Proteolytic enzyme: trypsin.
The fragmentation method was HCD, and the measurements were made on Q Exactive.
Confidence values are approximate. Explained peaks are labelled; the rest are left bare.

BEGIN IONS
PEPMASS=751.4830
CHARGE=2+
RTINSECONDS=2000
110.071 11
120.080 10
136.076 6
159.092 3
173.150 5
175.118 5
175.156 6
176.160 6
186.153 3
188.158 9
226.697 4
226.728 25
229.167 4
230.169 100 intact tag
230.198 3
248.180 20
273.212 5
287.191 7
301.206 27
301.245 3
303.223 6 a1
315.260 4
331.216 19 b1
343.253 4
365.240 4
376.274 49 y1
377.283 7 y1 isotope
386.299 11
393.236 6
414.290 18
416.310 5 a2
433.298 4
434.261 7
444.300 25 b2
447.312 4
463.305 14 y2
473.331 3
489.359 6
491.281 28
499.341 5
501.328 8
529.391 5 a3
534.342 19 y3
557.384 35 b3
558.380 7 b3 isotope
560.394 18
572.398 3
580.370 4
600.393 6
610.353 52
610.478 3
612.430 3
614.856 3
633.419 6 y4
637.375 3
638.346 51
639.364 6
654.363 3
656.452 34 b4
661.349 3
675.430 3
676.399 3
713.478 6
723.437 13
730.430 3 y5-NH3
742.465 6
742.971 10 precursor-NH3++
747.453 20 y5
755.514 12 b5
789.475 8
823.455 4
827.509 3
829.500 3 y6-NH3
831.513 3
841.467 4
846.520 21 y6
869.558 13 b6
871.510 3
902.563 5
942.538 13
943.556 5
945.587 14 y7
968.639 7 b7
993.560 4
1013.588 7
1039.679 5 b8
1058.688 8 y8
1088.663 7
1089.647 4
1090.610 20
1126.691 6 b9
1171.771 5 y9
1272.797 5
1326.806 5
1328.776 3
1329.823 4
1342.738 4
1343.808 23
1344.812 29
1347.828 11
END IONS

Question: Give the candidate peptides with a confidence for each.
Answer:
#1 [TMT6plex]-TLLVVNVASK[TMT6plex], very high

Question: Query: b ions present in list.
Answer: b1, b2, b3, b4, b5, b6, b7, b8 and b9.